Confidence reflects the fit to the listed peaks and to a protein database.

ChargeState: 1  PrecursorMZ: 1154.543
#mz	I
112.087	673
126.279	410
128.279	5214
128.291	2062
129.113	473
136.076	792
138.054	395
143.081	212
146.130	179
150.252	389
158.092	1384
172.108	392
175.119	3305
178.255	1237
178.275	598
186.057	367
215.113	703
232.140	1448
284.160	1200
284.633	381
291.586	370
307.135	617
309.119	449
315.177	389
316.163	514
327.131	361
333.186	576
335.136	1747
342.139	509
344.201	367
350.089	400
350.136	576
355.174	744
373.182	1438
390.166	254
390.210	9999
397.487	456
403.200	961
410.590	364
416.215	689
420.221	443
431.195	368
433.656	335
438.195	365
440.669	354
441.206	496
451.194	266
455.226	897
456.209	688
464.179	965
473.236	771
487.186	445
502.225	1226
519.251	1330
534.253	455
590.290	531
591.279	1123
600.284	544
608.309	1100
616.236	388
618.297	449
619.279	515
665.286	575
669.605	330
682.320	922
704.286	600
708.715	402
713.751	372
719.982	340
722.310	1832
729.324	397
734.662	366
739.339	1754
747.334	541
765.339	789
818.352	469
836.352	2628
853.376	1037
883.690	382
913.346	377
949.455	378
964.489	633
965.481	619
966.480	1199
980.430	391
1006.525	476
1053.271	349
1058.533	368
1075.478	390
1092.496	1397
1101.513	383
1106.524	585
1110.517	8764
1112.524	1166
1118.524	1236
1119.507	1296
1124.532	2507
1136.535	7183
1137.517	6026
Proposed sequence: STINGYEGTGR
Reliability: very strong
Modified residues: none
Monoisotopic mass: 1153.5364 Da
Intensity explained: 49%
Bonds covered: 9 of 10
Protein match: RNA cytidine acetyltransferase (NAT10, Q9H0A0)
Order not shown by the fragments: S1-T2
Assignments:
112.087: immonium R-NH3
129.113: immonium R
136.076: immonium Y
175.119: y1
232.140: y2
315.177: y3-H2O
333.186: y3
335.136: int NGY
350.136: int GYE
390.210: y4
416.215: b4
455.226: b5-H2O
456.209: b5-NH3
464.179: int NGYE
473.236: b5
502.225: y5-NH3
519.251: y5
618.297: b6-H2O
619.279: b6-NH3
665.286: y6-NH3
682.320: y6
722.310: y7-NH3
739.339: y7
747.334: b7-H2O
765.339: b7
836.352: y8-NH3
853.376: y8
966.480: y9
980.430: b10
1136.535: precursor-H2O
1137.517: precursor-NH3

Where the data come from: Organism of origin: Homo sapiens. Recorded for this sample: clinical group: acute myeloid leukemia; extract: HLA-bound peptides (immunoprecipitation). Prep note: protease digestion skipped. For these spectra the fragmentation method was HCD.